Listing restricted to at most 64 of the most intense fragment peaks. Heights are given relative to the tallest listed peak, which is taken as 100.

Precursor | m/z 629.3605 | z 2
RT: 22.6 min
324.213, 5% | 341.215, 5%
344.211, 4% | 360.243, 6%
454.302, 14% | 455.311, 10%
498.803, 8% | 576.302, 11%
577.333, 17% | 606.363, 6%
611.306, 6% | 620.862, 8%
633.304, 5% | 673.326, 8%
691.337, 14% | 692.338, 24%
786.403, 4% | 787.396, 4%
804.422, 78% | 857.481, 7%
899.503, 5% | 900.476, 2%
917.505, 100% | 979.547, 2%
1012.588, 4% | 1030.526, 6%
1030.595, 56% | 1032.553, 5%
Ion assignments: 691.337 (y6); 804.422 (y7); 917.505 (y8); 1030.595 (y9); 341.215 (b3); 454.302 (b4); 673.326 (y6-H2O); 786.403 (y7-H2O); 787.396 (y7-NH3); 899.503 (y8-H2O); 900.476 (y8-NH3); 1012.588 (y9-H2O)
Proposed peptide: NILLLDSEGKR (very high)
Molecular formula: C54H96N16O18
Calculated mass: 1256.7089 Da
Share of listed intensity explained: 69%
Cleavages seen: 4 of 10
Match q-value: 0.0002
Order taken from the database: N1-I2, D6-R11

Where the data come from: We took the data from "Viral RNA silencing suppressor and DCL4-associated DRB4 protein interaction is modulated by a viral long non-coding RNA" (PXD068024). Source organism: Nicotiana benthamiana. The sample: material: leaf; treatment: TurboID-EYFP-p14 (bait); extract: streptavidin enrichment of biotinylated proteins; dose: 200 µM biotin; time: 40 h post-infiltration plus 6 h biotin; method: timsTOF Pro 2, DDA. The proteins underwent trypsin digestion.